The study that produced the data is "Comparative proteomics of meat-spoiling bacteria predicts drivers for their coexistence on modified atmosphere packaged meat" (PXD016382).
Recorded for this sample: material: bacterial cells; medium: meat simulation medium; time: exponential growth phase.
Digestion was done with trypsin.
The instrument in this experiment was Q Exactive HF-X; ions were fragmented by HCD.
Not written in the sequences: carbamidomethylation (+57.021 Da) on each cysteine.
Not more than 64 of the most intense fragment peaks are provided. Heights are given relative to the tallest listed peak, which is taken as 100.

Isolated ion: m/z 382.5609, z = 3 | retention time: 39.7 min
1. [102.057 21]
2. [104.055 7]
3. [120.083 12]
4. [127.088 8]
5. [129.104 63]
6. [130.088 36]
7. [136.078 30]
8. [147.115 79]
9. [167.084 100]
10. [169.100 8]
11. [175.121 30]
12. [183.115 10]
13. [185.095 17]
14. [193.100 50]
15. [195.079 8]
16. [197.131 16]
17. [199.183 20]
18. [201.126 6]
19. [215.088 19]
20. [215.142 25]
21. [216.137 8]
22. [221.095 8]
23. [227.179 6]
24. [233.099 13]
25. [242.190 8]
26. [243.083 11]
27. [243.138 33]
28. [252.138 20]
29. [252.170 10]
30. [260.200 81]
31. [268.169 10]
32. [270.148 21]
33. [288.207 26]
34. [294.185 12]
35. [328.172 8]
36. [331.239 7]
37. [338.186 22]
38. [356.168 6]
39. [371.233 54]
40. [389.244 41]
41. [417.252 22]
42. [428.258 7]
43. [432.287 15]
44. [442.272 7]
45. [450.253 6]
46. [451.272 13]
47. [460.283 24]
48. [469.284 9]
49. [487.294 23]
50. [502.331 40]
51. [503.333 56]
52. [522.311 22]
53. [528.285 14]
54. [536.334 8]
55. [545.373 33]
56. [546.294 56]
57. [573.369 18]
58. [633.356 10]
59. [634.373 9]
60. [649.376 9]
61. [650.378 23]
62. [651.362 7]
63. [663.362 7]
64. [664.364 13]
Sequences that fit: {"SKTGLIEELR": 0.90}
Bond coverage: 6 of 9; Order not shown by the fragments: S1-K2, T3-L5
Marked peaks: y1 +R (175.121) | y2 +L (288.207) | y3 +E (417.252) | y4 +E (546.294) | b2 +SK (216.137) | b5 +TGL (487.294) | y4-H2O (528.285) | b5-H2O (469.284) | immonium E (102.057)